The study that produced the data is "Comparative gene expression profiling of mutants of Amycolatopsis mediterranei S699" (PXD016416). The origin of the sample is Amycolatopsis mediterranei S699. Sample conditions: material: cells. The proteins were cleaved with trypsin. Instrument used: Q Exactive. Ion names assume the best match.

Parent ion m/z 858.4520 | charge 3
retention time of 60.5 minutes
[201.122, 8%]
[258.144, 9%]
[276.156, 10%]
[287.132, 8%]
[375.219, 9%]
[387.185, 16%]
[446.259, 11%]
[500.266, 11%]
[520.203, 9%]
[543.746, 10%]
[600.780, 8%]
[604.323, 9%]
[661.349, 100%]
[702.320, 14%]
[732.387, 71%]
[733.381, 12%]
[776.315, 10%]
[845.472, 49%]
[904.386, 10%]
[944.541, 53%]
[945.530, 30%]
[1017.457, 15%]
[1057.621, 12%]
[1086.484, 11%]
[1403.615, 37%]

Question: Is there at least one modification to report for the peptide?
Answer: The answer is no.

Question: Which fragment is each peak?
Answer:
y2	276.156
y3	375.219
y4	446.259
y6	604.323
y7	661.349
y8	732.387
y9	845.472
y10	944.541
y11	1057.621
b4	520.203
b8	776.315
b9	904.386
b10	1017.457
y2-H2O	258.144
y5-NH3	500.266
b11-H2O	1086.484
int. IS	201.122
int. AGSA	287.132
int. SLAD	387.185

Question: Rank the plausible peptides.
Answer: EFNEAGGAQISLADLIVLAGSAAVEK
Confidence: 99%